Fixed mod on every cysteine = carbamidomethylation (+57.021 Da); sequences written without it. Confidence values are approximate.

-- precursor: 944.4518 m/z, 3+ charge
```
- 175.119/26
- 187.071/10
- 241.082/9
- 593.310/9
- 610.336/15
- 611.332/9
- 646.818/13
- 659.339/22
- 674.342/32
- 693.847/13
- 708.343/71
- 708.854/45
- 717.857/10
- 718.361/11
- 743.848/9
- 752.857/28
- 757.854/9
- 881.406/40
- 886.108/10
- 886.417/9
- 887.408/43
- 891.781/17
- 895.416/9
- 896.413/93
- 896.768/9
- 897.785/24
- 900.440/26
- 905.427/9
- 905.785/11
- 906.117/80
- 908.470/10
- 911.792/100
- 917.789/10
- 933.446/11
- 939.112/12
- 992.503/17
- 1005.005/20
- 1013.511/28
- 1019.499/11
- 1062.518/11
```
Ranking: no confident match

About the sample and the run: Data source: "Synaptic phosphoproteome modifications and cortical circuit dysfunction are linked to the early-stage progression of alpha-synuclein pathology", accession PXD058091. In terms of species, the sample is from Mus musculus. Recorded for this sample: strain: C57; material: sensorimotor cortex homogenate; treatment: monomeric alpha-synuclein (control); time: 3 months post-injection; extract: phosphopeptide enrichment (PolyMAC). The digesting enzyme was trypsin. Fragmentation by HCD; spectra measured on Orbitrap Fusion Lumos.